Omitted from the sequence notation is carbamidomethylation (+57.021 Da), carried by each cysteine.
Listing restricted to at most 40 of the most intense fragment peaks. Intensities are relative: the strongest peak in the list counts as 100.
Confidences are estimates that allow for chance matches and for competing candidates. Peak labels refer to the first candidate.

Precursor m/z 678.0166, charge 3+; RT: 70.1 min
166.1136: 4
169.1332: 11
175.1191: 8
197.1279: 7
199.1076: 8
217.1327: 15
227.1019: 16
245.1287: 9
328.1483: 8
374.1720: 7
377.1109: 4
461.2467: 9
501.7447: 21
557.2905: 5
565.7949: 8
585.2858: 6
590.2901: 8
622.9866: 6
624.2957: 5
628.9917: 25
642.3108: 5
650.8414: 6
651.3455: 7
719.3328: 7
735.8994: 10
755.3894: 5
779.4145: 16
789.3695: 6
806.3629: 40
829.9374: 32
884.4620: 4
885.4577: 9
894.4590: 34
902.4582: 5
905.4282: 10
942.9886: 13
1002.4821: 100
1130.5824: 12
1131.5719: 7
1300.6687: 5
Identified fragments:
  175.1191 y1 +R
  461.2467 y4 +GTQ
  590.2901 y5 +E
  719.3328 y6 +E
  806.3629 y7 +S
  905.4282 y8 +V
  1002.4821 y9 +P
  501.7447 y9(2+)
  1130.5824 y10 +K
  565.7949 y10(2+)
  1300.6687 y12 +GI
  650.8414 y12(2+)
  735.8994 y14(2+) +GI
  779.4145 y15(2+) +S
  829.9374 y16(2+) +T
  894.4590 y17(2+) +E
  942.9886 y18(2+) +P
  628.9917 y18(3+)
  245.1287 b2 +FP
  374.1720 b3 +E
  789.3695 b8
  902.4582 b9 +I
  885.4577 y17-18(2+)
  884.4620 b9-18
  217.1327 a2
  169.1332 internal PV-28
  197.1279 internal PV
  199.1076 internal PE-28
  227.1019 internal PE
  328.1483 internal PET
  585.2858 internal PETSGI
  651.3455 y12(2+) M+1
Plausible peptides: {"FPETSGIGIKPVSEEGTQR": 0.99}
Modifications: none
Elemental formula: C88H142N24O31
Theoretical neutral mass: 2031.0273 Da
Precursor mass error: +0.3 ppm
Cleavages seen: 15 of 18
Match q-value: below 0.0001
Source protein: Isocitrate dehydrogenase [NADP] (BATR1942_12350, A0ABM5M049)
Position in protein: 181-199
Protein's organism: Bacillus atrophaeus
Residues whose order the peaks leave open: G6-I7, G16-Q18

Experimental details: Sample from Bacillus atrophaeus ATCC 9372. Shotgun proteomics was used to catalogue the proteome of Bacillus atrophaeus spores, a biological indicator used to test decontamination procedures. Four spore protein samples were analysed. Sample details: strain: ATCC 9372; material: spores; extract: SDS-PAGE single band, trypsin digest. Digestion protease: trypsin. Run on Q Exactive HF.